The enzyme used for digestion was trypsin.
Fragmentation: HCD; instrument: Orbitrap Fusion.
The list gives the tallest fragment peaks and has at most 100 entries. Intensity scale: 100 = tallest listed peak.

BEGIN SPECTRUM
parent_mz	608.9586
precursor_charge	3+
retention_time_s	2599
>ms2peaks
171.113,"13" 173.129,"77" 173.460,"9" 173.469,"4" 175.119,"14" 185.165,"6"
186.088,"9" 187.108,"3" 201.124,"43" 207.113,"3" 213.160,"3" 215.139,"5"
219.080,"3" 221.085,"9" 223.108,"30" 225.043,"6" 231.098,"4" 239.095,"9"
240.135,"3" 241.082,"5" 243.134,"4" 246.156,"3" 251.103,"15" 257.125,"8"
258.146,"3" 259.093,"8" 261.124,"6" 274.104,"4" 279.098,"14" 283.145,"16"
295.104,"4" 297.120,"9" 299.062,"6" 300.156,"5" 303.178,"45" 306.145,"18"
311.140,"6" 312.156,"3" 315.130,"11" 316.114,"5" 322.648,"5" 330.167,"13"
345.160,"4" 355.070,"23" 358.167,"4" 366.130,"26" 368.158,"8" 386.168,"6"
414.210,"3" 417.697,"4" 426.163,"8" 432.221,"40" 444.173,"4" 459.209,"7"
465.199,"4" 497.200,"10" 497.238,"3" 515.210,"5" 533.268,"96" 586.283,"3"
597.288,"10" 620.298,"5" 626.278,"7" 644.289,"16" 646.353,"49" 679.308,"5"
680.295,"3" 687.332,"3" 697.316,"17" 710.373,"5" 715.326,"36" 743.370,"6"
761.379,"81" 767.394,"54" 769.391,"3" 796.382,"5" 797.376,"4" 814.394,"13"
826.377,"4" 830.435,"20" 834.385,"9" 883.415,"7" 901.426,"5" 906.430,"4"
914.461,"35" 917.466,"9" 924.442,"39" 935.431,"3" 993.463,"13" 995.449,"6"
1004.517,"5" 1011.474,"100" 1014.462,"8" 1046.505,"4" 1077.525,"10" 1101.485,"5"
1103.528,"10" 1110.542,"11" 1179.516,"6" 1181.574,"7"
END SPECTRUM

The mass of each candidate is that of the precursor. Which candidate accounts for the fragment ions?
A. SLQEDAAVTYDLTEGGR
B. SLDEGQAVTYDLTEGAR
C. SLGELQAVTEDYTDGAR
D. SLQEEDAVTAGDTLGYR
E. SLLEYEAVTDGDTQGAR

B; SLDEGQAVTYDLTEGAR.

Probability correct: 0.95
Matched peaks:
- a2, 173.129
- y1, 175.119
- b2, 201.124
- y2, 246.156
- int. GQA, 257.125
- int. EGQ-H2O, 297.120
- y3, 303.178
- int. DLT-H2O, 312.156
- int. EGQ, 315.130
- int. DLT, 330.167
- int. EGQA, 386.168
- y4-H2O, 414.210
- y4, 432.221
- int. DLTE, 459.209
- y5, 533.268
- y6, 646.353
- y7-H2O, 743.370
- y7, 761.379
- b9-H2O, 883.415
- b9, 901.426
- y8-H2O, 906.430
- y8, 924.442
- b11, 1179.516